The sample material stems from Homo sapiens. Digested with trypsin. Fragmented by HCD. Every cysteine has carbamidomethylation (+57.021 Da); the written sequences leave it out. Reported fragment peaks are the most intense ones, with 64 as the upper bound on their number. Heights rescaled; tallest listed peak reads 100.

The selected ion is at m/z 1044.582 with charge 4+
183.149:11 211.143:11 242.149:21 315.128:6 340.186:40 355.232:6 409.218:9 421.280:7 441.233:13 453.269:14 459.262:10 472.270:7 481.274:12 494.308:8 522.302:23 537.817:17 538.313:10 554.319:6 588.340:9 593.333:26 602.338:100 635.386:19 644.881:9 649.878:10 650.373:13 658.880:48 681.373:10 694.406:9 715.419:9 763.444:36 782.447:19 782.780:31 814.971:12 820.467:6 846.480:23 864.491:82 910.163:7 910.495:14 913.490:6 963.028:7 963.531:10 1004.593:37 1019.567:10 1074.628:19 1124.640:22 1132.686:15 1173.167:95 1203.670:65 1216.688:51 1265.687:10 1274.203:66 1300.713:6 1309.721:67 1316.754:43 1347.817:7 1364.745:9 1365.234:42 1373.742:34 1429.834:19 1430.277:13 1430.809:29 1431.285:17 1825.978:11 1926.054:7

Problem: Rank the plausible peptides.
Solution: ALSHILQTPIEIIQADSPPIIVGEEYSKKPLILVYMR (0.99)

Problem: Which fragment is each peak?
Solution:
183.149 → internal-PI-CO
211.143 → internal-PI
242.149 → internal-LQ
315.128 → internal-QAD
340.186 → internal-PIE
355.232 → internal-ILQ
409.218 → b4
421.280 → internal-PPII
441.233 → internal-TPIE
453.269 → internal-PIEI
472.270 → b9-H2O²⁺
481.274 → b9²⁺
494.308 → a5
522.302 → b5
537.817 → b10²⁺
593.333 → b11-H2O²⁺
602.338 → b11²⁺
635.386 → b6
649.878 → b12-H2O²⁺
650.373 → b12-NH3²⁺
658.880 → b12²⁺
681.373 → y5
715.419 → b13²⁺
763.444 → b7
782.447 → y20³⁺
782.780 → y20³⁺ M+1
814.971 → b15²⁺
820.467 → y13²⁺
846.480 → b8-H2O
864.491 → b8
913.490 → y15²⁺
963.028 → y16²⁺
963.531 → y16²⁺ M+1
1004.593 → y8
1019.567 → y17²⁺
1074.628 → b10
1124.640 → y19²⁺
1132.686 → y9
1173.167 → y20²⁺
1203.670 → b11
1216.688 → y21²⁺
1265.687 → y22-NH3²⁺
1274.203 → y22²⁺
1300.713 → y23-H2O²⁺
1309.721 → y23²⁺
1316.754 → b12
1347.817 → y11
1364.745 → y24-H2O²⁺
1365.234 → y24-NH3²⁺
1373.742 → y24²⁺
1429.834 → b13
1430.277 → y25²⁺
1825.978 → y15

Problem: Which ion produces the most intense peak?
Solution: The annotation at m/z 602.338 is b11²⁺, which stands for the first 11 residues (ALSHILQTPIE), charge 2+.

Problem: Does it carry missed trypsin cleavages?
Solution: Missed sites: 1, after K28.

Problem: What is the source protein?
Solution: Deubiquitinase OTUD6B (OTUD6B, Q8N6M0), residues 233 to 269.

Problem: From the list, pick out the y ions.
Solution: y5, y8, y9, y11, y13, y15, y16, y17, y19, y20, y21, y22, y23, y24 and y25.